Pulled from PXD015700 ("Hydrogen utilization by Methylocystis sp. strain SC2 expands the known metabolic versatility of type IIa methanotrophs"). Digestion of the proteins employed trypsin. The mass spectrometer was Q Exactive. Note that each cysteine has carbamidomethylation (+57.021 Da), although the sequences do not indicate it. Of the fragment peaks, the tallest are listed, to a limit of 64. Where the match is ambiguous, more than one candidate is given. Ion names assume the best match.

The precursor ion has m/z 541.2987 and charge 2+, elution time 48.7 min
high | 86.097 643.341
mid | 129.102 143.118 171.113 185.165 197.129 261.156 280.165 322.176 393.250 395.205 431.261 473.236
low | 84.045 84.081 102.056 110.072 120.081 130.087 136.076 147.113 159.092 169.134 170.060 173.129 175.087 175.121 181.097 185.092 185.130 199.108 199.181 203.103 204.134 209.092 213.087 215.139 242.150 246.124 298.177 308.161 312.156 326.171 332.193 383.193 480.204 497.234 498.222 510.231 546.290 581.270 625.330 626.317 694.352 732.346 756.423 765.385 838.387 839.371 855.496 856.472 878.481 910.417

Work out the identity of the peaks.
84.045,imm(E-H2O)
84.081,imm(K-NH3)
86.097,imm(L/I)
102.056,a1
129.102,y1-H2O
130.087,y1-NH3
143.118,int(VA-CO)
147.113,y1
169.134,int(PV-CO)
171.113,int(VA)
185.092,int(PD-CO)
197.129,int(PV)
199.108,a2
209.092,b2-H2O
213.087,int(PD)
261.156,y2
298.177,a3
308.161,b3-H2O
312.156,int(PDV)
322.176,y6²⁺
326.171,b3
332.193,y3
383.193,int(PDVA)
431.261,y4
497.234,int(PDVAN)
546.290,y5
625.330,y6-H2O
626.317,y6-NH3
643.341,y6
756.423,y7
855.496,y8

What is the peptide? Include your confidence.
* EPVIPDVANK	secure, 99%

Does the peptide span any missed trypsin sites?
No, none.

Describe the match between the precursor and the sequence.
Expected m/z 541.2980; deviation +1.2 ppm.

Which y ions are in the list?
y1, y2, y3, y4, y5, y6, y7 and y8.